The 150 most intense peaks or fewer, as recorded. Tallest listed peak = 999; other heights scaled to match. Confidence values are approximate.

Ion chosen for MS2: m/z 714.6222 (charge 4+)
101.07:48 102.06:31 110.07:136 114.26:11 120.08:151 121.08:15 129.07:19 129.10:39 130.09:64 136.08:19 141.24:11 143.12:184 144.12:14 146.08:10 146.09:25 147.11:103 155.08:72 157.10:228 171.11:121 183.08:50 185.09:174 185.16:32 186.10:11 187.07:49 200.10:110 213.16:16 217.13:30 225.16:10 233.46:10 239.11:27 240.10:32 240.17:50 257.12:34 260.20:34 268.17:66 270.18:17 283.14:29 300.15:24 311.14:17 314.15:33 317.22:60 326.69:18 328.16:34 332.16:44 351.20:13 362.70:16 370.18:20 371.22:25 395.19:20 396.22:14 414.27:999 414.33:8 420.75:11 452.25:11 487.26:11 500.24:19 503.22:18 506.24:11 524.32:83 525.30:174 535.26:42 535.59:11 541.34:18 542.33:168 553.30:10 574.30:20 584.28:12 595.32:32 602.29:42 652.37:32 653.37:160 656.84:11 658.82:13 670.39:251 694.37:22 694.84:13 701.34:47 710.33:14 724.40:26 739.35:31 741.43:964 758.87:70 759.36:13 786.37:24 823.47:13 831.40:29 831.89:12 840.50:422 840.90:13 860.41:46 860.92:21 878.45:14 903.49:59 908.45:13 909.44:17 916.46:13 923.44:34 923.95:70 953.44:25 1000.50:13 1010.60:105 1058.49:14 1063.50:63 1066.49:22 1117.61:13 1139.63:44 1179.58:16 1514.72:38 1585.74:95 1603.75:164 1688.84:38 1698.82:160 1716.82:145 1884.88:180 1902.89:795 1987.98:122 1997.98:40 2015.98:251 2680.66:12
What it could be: none found
Precursor neutral mass: 2854.460 Da

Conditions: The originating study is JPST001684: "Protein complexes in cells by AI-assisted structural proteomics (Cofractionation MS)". The biological material was derived from Bacillus subtilis subsp. subtilis str. 168. Experimental condition: strain: 168. The sample was digested using trypsin. Analysis was carried out on Q Exactive.